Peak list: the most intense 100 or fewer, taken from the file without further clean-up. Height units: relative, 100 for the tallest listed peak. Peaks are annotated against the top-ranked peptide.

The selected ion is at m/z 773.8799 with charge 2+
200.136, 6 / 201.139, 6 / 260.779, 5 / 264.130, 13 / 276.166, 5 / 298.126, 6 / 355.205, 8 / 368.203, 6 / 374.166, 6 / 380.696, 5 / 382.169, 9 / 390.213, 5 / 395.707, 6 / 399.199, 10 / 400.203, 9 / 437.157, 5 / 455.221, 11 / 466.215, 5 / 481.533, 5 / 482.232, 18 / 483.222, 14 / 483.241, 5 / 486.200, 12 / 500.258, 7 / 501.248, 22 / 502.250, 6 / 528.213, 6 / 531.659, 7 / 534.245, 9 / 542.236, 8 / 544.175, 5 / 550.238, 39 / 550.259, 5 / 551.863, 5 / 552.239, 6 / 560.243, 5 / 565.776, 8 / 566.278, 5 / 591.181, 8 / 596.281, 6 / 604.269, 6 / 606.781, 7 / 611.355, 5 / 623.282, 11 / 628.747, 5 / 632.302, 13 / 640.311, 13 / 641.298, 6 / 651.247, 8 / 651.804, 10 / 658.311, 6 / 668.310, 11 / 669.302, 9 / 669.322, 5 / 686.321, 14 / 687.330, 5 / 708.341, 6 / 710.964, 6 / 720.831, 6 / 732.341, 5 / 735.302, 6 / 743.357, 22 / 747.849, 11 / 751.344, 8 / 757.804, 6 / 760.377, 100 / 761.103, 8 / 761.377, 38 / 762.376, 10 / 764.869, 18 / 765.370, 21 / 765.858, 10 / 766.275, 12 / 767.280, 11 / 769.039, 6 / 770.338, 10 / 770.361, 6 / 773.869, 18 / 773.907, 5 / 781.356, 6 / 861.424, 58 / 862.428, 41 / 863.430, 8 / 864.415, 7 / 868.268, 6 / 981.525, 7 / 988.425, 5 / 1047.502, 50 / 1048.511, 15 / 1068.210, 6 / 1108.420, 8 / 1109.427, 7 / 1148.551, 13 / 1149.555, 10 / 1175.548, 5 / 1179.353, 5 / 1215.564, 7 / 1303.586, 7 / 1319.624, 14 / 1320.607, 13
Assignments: 276.166 [y2], 390.213 [y3], 550.238 [y4], 760.377 [y6], 380.696 [y6(2+)], 861.424 [y7], 1047.502 [y8], 1148.551 [y9], 1319.624 [y11], 399.199 [b4], 686.321 [b6], 743.357 [y6-NH3], 565.776 [y9-H2O(2+)], 623.282 [y10-NH3(2+)], 651.804 [y11-NH3(2+)], 708.341 [y12-NH3(2+)], 382.169 [b4-NH3], 482.232 [b5-H2O], 483.222 [b5-NH3], 668.310 [b6-H2O], 669.302 [b6-NH3], 770.338 [b7-NH3], 200.136 [a2], 764.869 [prec-H2O(2+)], 765.370 [prec-NH3(2+)], 773.869 [prec(2+)], 566.278 [y9-H2O(2+) isotope], 687.330 [b6 isotope], 761.377 [y6 isotope], 762.376 [y6 2nd isotope], 862.428 [y7 isotope], 863.430 [y7 2nd isotope], 1048.511 [y8 isotope], 1149.555 [y9 isotope]
Leading candidate: (cam)-GLGNTWTPIC(cam)NTR 0.65

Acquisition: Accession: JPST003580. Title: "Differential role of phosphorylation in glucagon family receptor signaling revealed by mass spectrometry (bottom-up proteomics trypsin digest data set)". Organism: Homo sapiens. Sample details: strain: FreeStyle 293-F; material: cells; treatment: GIP (1-42); dose: 1 µM; time: 10 min. The proteins underwent trypsin digestion.